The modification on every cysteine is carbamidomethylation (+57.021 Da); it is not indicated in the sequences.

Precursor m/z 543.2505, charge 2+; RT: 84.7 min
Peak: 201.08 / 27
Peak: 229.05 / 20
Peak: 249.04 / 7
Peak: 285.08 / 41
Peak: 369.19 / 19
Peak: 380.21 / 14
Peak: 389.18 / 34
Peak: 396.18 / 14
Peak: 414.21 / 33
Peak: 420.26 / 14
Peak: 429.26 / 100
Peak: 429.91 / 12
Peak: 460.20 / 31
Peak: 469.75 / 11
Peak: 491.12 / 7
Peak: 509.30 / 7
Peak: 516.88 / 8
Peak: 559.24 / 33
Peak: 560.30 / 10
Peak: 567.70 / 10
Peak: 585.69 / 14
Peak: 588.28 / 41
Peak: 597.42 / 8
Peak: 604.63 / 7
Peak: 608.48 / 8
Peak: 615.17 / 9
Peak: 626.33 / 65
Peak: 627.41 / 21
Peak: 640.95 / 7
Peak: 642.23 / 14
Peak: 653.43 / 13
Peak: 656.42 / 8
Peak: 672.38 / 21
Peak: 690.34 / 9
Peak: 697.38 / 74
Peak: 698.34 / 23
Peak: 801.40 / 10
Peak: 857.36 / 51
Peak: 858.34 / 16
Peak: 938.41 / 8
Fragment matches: y7^2 (429.26), y6 (697.38), y5 (626.33), y7 (857.36), y2 (285.08), b3 (389.18), b5 (559.24), y3 (414.21), b4 (460.20), a2 (201.08), y6+i (698.34), y5+i (627.41), b6 (672.38), b2 (229.05), y7+i (858.34), y3-H2O (396.18), y7-H2O^2 (420.26), b8^2 (469.75), b5+i (560.30), b7 (801.40), b8 (938.41), y5-H2O (608.48), y4-H2O (509.30)
Shortlist:
1. DLCAVLEHE [99%]
Modified residues: only the fixed ones
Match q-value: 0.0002
Source protein: Pyruvate carboxylase (pyr1, Q9UUE1)
Residues: 1177-1185
Order not fixed by the main ion series: D1-L2

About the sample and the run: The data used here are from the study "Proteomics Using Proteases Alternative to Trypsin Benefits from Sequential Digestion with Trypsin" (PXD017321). The sample derives from Schizosaccharomyces pombe OY26. Sample details: strain: oy26; material: whole cell lysate; extract: in-gel digest with AspN. Enzyme used for proteolysis: Asp-N. Instrument: LTQ Orbitrap Elite, CID. Fragment masses are of low resolution, good to about 0.5 m/z.